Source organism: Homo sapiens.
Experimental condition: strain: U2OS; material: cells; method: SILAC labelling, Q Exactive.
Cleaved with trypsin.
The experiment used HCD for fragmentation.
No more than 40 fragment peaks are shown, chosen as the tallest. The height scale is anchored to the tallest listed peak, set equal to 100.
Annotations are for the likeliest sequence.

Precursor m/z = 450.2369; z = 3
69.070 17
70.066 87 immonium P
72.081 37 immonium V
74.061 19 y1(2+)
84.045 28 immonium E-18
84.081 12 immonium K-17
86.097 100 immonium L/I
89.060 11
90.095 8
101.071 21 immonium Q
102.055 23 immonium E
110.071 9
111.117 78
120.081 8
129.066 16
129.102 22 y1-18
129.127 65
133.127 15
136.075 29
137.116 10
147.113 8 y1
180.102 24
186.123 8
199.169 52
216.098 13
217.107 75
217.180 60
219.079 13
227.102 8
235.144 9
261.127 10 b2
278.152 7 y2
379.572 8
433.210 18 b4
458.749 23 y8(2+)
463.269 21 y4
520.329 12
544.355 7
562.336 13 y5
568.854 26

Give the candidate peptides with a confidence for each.
IM[Oxidation]ATPEQVGKMK, 99%